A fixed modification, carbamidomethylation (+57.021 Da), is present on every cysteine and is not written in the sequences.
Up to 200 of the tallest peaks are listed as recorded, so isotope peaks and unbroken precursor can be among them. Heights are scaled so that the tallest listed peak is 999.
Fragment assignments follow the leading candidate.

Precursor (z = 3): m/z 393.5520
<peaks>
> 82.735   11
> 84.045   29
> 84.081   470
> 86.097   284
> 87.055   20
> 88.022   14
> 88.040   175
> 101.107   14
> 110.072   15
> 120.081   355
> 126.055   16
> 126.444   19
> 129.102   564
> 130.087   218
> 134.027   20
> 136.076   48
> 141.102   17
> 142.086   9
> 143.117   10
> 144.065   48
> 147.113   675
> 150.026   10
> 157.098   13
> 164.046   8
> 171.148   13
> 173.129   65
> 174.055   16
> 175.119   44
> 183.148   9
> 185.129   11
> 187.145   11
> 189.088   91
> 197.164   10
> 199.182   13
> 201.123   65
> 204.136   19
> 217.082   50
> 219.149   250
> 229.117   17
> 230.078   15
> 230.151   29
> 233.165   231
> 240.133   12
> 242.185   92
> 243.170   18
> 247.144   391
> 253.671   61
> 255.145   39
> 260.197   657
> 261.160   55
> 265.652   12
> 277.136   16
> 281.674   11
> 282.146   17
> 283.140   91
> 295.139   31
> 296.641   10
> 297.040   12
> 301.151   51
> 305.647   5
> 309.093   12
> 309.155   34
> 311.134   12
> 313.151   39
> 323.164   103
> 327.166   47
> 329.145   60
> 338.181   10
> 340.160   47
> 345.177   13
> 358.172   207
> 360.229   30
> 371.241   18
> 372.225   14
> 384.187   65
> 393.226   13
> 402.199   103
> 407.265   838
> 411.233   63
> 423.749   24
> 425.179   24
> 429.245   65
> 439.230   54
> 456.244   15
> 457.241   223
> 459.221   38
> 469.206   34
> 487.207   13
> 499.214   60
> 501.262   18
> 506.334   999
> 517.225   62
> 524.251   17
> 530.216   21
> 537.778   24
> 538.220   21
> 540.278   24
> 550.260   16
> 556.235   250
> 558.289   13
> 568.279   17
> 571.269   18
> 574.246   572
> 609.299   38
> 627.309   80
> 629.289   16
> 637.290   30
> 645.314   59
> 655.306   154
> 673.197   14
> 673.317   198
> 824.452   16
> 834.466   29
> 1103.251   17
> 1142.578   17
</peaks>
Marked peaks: 147.113 = y1, 260.197 = y2, 407.265 = y3, 204.136 = y3++, 506.334 = y4, 253.671 = y4++, 834.466 = y8, 217.082 = b2, 345.177 = b3, 402.199 = b4, 517.225 = b5, 574.246 = b6, 673.317 = b7, 129.102 = y1-H2O, 130.087 = y1-NH3, 242.185 = y2-H2O, 243.170 = y2-NH3, 327.166 = b3-H2O, 384.187 = b4-H2O, 499.214 = b5-H2O, 556.235 = b6-H2O, 655.306 = b7-H2O, 88.040 = a1, 189.088 = a2, 157.098 = internal GV, 219.149 = internal VF-CO, 230.078 = internal GDG, 230.151 = internal TK, 233.165 = internal FL-CO, 247.144 = internal VF, 261.160 = internal FL, 301.151 = internal KGD, 329.145 = internal GDGV, 358.172 = internal KGDG, 360.229 = internal VFL, 84.081 = K-NH3 immonium, 86.097 = L/I immonium, 101.107 = K immonium, 120.081 = F immonium
Ranking:
  DTKGDGVVFLK	firm, 99%
PTMs: none | Chemical formula: C53H87N13O17 | Monoisotopic mass: 1177.6343 Da | Error: -0.1 ppm | Bond coverage: 9 of 10 | Protein's organism: Sordaria macrospora | Measured neutral mass: 1177.634 Da | Specificity: one end was not made by the enzyme | Residues the ladder does not order: D1-T2

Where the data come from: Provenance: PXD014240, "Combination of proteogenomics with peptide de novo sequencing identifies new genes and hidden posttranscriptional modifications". Taxonomy: Sordaria macrospora. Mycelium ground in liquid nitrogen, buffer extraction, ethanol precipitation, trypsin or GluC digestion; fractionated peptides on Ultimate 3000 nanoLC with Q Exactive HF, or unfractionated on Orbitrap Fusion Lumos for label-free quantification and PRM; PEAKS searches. Protease: trypsin.